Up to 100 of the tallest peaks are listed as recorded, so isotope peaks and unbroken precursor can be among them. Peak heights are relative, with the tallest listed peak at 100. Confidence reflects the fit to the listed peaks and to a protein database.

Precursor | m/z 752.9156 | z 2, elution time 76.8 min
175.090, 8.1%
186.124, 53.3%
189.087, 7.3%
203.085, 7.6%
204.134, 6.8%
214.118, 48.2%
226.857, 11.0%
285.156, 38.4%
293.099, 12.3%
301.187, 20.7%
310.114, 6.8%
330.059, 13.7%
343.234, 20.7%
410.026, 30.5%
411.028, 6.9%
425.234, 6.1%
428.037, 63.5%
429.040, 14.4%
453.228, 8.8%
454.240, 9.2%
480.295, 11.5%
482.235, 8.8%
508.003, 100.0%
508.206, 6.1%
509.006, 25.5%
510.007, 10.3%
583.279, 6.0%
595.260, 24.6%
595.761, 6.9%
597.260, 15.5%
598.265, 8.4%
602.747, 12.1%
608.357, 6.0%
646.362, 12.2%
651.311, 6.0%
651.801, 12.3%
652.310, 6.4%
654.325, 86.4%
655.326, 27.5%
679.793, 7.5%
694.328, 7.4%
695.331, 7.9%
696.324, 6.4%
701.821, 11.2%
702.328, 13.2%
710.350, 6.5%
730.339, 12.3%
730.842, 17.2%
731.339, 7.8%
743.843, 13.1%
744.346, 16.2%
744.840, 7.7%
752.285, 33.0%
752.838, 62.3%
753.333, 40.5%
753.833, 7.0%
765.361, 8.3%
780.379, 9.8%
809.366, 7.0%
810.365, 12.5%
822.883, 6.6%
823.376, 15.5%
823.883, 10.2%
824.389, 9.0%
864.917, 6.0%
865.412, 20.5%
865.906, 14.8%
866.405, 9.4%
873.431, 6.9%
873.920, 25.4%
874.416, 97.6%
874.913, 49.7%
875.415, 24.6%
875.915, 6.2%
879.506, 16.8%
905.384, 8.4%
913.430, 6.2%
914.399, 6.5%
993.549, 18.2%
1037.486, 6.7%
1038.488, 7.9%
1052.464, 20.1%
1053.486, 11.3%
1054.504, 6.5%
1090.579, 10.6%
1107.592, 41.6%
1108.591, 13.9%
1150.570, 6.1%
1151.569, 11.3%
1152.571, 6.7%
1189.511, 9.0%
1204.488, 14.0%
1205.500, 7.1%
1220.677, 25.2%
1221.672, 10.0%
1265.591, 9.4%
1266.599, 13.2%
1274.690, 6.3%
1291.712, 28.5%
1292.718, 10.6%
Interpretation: NVALNNGTLQHPVK 0.99
Formula: C65H109N21O20; Theoretical neutral mass: 1503.8158 Da; Precursor error: +0.6 ppm; Intensity explained: 21%; Bond coverage: 8 of 13; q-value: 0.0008; Source protein: Small ribosomal subunit protein uS5 (rpsE, P0A7W3); Protein positions: 73-86; Protein's organism: Escherichia coli; Cleavage: one end was not made by the enzyme; Stretches of unproven order: N1-V2, G7-L9, P12-K14
Peak identities:
* 186.124 = a2
* 214.118 = b2
* 1107.592 = y10
* 285.156 = b3
* 1291.712 = y12
* 1220.677 = y11
* 343.234 = y3
* 993.549 = y9
* 879.506 = y8
* 1108.591 = y10 13C
* 646.362 = y12²⁺
* 480.295 = y4
* 1292.718 = y12 13C
* 1221.672 = y11 13C
* 1274.690 = y12-NH3
* 608.357 = y5

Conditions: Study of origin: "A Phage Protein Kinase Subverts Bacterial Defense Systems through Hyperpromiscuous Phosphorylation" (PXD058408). Species sampled: Escherichia coli. Conditions of this sample: material: cells. The protease here was trypsin. Dissociation method: HCD.